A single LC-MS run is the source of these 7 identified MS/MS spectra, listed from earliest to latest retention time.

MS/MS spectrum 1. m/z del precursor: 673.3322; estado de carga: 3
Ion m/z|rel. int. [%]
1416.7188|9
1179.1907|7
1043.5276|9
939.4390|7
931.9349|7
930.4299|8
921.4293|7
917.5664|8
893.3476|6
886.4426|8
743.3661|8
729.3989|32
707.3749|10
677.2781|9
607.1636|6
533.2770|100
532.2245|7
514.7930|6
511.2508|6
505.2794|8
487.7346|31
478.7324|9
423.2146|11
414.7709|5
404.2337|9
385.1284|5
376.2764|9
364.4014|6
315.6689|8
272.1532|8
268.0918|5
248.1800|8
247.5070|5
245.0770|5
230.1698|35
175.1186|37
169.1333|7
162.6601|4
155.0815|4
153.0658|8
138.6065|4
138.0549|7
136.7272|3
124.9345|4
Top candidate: [TMT6plex]-SSEPVQADESQSPRDR via the M+1 peak
Posterior probability: 0.99
Fragment annotation:
* 533.2770 = b3
* 175.1186 = y1
* 230.1698 = whole tag
* 729.3989 = b5
* 487.7346 = y8++
* 423.2146 = y7++
* 478.7324 = y8-H2O++
* 404.2337 = b2
* 1043.5276 = b8
* 505.2794 = a3
* 272.1532 = y4++
* 315.6689 = y5++
* 511.2508 = int. PVQAD
* 245.0770 = int. DE

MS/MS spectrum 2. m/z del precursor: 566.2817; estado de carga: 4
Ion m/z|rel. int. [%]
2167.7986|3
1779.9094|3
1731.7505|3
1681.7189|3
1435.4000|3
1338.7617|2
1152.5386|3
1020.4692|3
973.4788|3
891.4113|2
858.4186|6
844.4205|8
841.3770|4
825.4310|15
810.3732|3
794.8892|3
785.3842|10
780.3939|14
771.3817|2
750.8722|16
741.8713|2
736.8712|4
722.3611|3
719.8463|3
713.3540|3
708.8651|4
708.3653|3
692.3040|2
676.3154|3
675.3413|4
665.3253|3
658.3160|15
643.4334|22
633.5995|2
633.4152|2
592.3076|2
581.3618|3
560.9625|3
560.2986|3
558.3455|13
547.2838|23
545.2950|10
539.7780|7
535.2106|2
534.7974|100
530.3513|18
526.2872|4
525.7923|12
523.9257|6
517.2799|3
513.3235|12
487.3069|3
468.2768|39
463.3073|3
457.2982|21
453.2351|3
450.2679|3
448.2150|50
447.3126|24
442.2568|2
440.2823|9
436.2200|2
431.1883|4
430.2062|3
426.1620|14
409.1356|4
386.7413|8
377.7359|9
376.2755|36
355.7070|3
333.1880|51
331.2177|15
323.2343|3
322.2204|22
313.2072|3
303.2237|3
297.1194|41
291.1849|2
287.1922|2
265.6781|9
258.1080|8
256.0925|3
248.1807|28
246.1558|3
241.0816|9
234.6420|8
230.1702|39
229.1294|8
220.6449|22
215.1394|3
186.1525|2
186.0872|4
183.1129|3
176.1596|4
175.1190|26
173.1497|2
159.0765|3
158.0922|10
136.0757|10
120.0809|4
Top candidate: [TMT6plex]-THLEN[Deamidated]NRFGGSGSQVDSAR
Posterior probability: 0.95
Fragment annotation:
* 333.1880 = y3
* 448.2150 = y4
* 230.1702 = whole tag
* 468.2768 = b2
* 175.1190 = y1
* 547.2838 = y5
* 750.8722 = b12++
* 331.2177 = b1
* 658.3160 = y6-NH3
* 825.4310 = b5
* 158.0922 = y1-NH3
* 785.3842 = b13-H2O++
* 440.2823 = a2
* 229.1294 = y2-NH3
* 234.6420 = b2++
* 539.7780 = b7-NH3++
* 858.4186 = b14++
* 841.3770 = y16++
* 120.0809 = Imm-F
* 431.1883 = y4-NH3
* 675.3413 = y6
* 713.3540 = b11-H2O++
* 355.7070 = b4++
* 430.2062 = y4-H2O
* 303.2237 = a1
* 581.3618 = b3
* 450.2679 = b2-H2O
* 1020.4692 = y11
* 246.1558 = y2
* 722.3611 = b11++
* 741.8713 = b12-H2O++
* 291.1849 = b3++

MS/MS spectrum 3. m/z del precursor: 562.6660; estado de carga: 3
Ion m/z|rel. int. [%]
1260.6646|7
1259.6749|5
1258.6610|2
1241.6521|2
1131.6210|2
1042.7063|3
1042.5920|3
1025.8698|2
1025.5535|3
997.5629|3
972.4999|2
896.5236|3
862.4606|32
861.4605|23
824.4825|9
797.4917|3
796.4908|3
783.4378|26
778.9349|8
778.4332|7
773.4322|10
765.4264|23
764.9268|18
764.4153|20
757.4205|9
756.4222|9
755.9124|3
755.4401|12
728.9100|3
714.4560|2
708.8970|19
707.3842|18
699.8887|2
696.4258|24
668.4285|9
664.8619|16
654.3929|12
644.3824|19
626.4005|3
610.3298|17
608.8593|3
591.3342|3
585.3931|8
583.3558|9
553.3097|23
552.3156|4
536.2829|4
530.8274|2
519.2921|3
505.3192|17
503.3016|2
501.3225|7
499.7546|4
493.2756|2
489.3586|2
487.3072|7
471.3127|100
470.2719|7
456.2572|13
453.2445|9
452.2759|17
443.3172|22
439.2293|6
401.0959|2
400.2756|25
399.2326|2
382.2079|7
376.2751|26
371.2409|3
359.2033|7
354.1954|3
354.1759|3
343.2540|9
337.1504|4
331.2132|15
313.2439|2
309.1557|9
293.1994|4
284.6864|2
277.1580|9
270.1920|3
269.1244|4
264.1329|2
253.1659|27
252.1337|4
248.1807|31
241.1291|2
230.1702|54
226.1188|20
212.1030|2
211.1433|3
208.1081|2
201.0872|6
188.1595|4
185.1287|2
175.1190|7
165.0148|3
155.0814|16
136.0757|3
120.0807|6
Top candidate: LREAIAELEREK[TMT6plex]
Posterior probability: 0.99
Fragment annotation:
* 230.1702 = whole tag
* 253.1659 = y2++
* 783.4378 = b7
* 376.2751 = y1
* 765.4264 = b7-H2O
* 708.8970 = y10++
* 644.3824 = y9++
* 452.2759 = y5++
* 505.3192 = y2
* 331.2132 = y3++
* 755.4401 = a7
* 654.3929 = b6
* 773.4322 = y4-NH3
* 583.3558 = b5
* 453.2445 = b4-NH3
* 778.9349 = y11-NH3++ iso1
* 470.2719 = b4
* 778.4332 = y11-NH3++
* 382.2079 = b3-NH3
* 487.3072 = y2-H2O
* 552.3156 = y7++
* 270.1920 = b2
* 1025.5535 = b9
* 896.5236 = b8
* 371.2409 = a3
* 626.4005 = a6
* 608.8593 = y8++
* 997.5629 = a9
* 591.3342 = b10++
* 699.8887 = y10-H2O++
* 399.2326 = b3

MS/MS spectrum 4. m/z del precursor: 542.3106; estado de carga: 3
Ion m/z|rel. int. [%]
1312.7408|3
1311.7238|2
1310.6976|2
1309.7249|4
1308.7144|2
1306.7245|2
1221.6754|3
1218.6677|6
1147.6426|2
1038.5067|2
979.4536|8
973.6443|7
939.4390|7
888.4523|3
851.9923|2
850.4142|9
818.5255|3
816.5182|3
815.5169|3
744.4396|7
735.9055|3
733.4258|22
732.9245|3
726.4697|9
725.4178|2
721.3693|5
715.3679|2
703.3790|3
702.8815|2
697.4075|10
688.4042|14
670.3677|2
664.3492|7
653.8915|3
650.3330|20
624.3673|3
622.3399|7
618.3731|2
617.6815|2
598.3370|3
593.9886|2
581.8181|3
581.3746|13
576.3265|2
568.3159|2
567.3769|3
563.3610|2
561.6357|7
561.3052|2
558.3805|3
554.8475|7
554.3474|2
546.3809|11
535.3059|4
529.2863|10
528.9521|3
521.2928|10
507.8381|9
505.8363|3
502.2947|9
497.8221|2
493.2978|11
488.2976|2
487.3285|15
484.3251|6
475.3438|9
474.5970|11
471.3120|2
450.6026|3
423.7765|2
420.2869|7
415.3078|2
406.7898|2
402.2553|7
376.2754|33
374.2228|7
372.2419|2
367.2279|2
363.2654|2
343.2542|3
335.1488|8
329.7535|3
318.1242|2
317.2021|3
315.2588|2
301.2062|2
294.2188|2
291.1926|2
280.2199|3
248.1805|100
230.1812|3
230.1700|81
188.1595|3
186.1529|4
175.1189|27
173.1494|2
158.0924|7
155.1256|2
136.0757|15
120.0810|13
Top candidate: [TMT6plex]-AAYEGEEVAVK[TMT6plex] via the M+1 peak
Posterior probability: 0.90
Fragment annotation:
* 230.1700 = whole tag
* 376.2754 = y1
* 136.0757 = Imm-Y
* 546.3809 = y3
* 850.4142 = b6
* 475.3438 = y2
* 979.4536 = b7
* 664.3492 = b4
* 721.3693 = b5
* 535.3059 = b3
* 372.2419 = b2
* 301.2062 = b1

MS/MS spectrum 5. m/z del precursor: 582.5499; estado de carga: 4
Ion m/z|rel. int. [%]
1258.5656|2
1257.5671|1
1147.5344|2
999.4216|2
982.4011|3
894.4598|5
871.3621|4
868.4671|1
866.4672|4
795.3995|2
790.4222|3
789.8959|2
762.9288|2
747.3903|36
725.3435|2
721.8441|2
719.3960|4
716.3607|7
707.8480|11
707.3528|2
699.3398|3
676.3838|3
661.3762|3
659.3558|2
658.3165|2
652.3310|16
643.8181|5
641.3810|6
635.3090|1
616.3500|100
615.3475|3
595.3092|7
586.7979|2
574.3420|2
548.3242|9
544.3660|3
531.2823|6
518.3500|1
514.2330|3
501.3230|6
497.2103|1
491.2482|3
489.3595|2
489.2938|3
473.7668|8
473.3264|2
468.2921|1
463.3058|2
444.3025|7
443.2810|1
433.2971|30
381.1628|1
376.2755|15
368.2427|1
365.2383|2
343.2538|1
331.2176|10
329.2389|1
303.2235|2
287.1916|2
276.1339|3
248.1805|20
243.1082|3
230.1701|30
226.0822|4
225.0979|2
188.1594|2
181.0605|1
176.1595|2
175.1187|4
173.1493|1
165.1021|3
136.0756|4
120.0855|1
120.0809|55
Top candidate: [TMT6plex]-TIGDMFQNQDRNQDGK[TMT6plex] via the M+2 peak
Posterior probability: 0.99
Fragment annotation:
* 616.3500 = b4
* 120.0809 = Imm-F
* 747.3903 = b5
* 433.2971 = y2
* 230.1701 = whole tag
* 652.3310 = y9++
* 376.2755 = y1
* 707.8480 = y10-NH3++
* 331.2176 = b1
* 548.3242 = y3
* 473.7668 = y6++
* 444.3025 = b2
* 716.3607 = y10++
* 595.3092 = y8++
* 531.2823 = y7++
* 501.3230 = b3
* 894.4598 = b6
* 643.8181 = y9-NH3++
* 719.3960 = a5
* 866.4672 = a6
* 514.2330 = int. NQDR
* 790.4222 = y5
* 676.3838 = y4
* 243.1082 = int. QN
* 276.1339 = int. FQ
* 473.3264 = a3
* 707.3528 = y10-H2O++
* 789.8959 = y11++
* 659.3558 = y4-NH3
* 303.2235 = a1
* 586.7979 = y8-NH3++

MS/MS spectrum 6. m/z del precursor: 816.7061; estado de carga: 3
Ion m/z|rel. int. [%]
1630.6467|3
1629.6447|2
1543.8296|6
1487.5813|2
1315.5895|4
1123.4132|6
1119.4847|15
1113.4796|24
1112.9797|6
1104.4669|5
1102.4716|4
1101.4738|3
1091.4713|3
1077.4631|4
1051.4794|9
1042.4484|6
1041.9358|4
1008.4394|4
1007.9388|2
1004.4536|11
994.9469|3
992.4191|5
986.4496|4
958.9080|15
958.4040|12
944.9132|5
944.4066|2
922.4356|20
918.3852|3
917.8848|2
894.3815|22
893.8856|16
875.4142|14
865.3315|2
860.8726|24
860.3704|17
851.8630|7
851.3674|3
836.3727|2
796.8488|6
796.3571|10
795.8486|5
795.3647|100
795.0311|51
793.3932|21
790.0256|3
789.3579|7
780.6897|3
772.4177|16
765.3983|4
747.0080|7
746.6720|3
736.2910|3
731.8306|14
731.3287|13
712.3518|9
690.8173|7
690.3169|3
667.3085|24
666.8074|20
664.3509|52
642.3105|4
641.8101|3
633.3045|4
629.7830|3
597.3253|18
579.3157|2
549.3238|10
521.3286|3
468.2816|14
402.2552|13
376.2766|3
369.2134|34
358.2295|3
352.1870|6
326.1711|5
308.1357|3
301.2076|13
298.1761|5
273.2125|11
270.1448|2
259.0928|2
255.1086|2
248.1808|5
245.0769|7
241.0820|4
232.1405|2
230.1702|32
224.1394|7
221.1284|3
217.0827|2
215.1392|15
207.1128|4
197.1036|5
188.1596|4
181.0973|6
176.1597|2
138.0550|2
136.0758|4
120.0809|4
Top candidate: [TMT6plex]-ATFDEEEGRDEYDEVAM[Oxidation]PV via the M+1 peak
Posterior probability: 0.90
Fragment annotation:
* 795.3647 = parent-CH4SO+++ iso1
* 664.3509 = b4
* 795.0311 = parent-CH4SO+++
* 369.2134 = y4-CH4SO
* 230.1702 = whole tag
* 894.3815 = b13++ iso1
* 793.3932 = b5
* 922.4356 = b6
* 597.3253 = y6-CH4SO
* 893.8856 = b13++
* 1119.4847 = y10-CH4SO
* 958.9080 = b14++ iso1
* 215.1392 = y2
* 875.4142 = y8-CH4SO
* 468.2816 = y5-CH4SO
* 301.2076 = b1
* 402.2552 = b2
* 958.4040 = b14++
* 273.2125 = a1
* 1004.4536 = y9-CH4SO
* 549.3238 = b3
* 1051.4794 = b7
* 712.3518 = y7-CH4SO
* 690.8173 = b10++ iso1
* 298.1761 = y3-CH4SO
* 136.0758 = Imm-Y
* 765.3983 = a5
* 120.0809 = Imm-F
* 1008.4394 = b15++ iso1
* 521.3286 = a3
* 690.3169 = b10++
* 1007.9388 = b15++
* 836.3727 = b12++

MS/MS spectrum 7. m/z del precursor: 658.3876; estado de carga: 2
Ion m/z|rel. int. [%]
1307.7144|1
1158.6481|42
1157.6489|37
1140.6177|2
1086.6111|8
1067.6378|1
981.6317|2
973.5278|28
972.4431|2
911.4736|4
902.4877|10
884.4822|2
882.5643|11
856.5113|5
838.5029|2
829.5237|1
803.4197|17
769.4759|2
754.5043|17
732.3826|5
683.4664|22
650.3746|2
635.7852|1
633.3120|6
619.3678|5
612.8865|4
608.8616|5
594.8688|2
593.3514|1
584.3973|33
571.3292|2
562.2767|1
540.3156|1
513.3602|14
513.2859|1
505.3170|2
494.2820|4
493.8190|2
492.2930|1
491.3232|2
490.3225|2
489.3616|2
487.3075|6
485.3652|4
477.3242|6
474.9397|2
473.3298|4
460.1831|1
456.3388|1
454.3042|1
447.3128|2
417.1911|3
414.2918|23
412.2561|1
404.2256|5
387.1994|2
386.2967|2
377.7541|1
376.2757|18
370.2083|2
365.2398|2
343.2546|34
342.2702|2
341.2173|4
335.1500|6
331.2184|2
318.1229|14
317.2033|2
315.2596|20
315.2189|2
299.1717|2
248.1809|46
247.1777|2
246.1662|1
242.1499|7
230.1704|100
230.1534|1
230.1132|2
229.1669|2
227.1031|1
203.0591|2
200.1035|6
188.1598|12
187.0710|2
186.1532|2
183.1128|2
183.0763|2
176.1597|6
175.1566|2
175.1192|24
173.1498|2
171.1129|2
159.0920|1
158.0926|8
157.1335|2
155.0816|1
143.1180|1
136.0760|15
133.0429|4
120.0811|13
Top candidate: [TMT6plex]-LAVAVAQVC[Carbamidomethyl]R
Posterior probability: 0.99
Fragment annotation:
* 230.1704 = whole tag
* 343.2546 = b1
* 584.3973 = b4
* 973.5278 = y9
* 175.1192 = y1
* 414.2918 = b2
* 683.4664 = b5
* 315.2596 = a1
* 754.5043 = b6
* 803.4197 = y7
* 318.1229 = y2-NH3
* 513.3602 = b3
* 882.5643 = b7
* 902.4877 = y8
* 158.0926 = y1-NH3
* 242.1499 = int. AVA
* 633.3120 = y5
* 335.1500 = y2
* 732.3826 = y6
* 485.3652 = a3
* 133.0429 = Imm-C(cam)
* 341.2173 = int. AVAV
* 417.1911 = y3-NH3
* 370.2083 = int. AVAQ
* 386.2967 = a2
* 299.1717 = int. VAQ
* 981.6317 = b8
* 562.2767 = y4

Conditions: The sample is from Homo sapiens. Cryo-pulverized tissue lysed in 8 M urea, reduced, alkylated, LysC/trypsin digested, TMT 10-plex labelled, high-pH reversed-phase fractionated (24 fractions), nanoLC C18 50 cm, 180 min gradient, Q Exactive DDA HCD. Experimental condition: material: lung tissue; clinical group: never-smoker lung adenocarcinoma without EGFR or ALK alteration; extract: tryptic peptides, high-pH reversed-phase fraction, global proteome; fraction: 21. Digested with trypsin. Which instrument and fragmentation? Q Exactive and HCD.